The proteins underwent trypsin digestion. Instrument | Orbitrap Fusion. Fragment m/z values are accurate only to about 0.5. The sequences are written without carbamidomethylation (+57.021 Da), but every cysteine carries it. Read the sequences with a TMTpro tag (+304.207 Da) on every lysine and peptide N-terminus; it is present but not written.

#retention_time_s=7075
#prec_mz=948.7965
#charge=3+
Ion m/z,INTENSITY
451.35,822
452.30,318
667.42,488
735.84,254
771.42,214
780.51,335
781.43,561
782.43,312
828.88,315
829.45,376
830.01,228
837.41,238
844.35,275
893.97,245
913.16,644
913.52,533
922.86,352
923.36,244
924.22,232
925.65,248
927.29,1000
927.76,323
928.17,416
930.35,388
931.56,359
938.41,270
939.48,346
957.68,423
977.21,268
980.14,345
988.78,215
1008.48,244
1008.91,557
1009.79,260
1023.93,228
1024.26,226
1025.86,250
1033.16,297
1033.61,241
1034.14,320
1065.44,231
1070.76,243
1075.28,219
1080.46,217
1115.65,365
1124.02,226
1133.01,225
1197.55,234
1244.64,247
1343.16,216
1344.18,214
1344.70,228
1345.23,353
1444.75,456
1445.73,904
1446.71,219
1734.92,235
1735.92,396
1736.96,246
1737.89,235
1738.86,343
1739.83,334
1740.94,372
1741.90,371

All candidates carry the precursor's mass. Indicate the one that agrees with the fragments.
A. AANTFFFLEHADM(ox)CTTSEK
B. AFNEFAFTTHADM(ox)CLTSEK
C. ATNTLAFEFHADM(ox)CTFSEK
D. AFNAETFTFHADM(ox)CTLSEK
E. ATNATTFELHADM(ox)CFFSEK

Result: D, AFNAETFTFHADM(ox)CTLSEK. Per candidate, the matched b and y ions number 7 for A, 8 for B, 6 for C, 12 for D and 4 for E.

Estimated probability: 0.99
Peak identities: 451.35 y1, 452.30 y1 M+1, 667.42 y3, 735.84 b10++, 771.42 b11++, 780.51 y4, 828.88 b12++, 837.41 b5, 938.41 b6, 1023.93 b15-H2O++, 1033.16 b15++, 1080.46 b16-H2O++, 1124.02 b17-H2O++, 1133.01 b17++, 1197.55 b18++